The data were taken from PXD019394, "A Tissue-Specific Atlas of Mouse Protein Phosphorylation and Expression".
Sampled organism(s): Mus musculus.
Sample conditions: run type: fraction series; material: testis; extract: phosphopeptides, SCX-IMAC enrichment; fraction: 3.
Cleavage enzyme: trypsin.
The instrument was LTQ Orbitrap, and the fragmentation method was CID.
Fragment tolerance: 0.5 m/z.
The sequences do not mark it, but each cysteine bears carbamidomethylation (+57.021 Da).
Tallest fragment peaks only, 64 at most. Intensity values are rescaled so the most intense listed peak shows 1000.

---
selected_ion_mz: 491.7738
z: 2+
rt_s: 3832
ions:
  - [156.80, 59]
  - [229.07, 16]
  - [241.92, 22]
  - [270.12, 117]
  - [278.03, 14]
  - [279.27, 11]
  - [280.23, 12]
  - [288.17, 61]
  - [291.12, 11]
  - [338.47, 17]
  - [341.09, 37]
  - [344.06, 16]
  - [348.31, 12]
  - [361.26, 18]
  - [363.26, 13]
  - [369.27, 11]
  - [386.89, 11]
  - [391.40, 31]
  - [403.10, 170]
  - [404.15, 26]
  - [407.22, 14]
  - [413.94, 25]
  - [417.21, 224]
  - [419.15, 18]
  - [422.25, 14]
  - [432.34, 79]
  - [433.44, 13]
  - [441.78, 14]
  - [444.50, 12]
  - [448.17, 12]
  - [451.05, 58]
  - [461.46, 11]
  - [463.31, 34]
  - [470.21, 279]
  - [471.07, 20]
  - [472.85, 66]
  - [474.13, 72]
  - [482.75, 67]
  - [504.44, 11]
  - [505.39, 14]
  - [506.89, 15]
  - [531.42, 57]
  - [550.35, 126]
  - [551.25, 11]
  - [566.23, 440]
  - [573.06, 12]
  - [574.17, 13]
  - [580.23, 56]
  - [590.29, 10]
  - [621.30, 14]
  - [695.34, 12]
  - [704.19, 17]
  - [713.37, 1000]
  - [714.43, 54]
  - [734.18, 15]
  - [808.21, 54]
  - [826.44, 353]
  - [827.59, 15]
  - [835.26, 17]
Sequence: (+43.01)-LIFYDLR
Certainty: low
Could also be: (+43.01)-LLFYDIR - low
Precursor neutral mass: 981.533 Da
Identified fragments under the best match: {"288.17": "y2 +LR", "403.10": "y3 +D", "566.23": "y4 +Y", "713.37": "y5 +F", "826.44": "y6 +I", "270.12": "b2 +(+43.01)-LI", "417.21": "b3 +F", "580.23": "b4 +Y", "482.75": "precursor-H2O(2+)", "404.15": "y3 M+1", "714.43": "y5 M+1", "827.59": "y6 M+1"}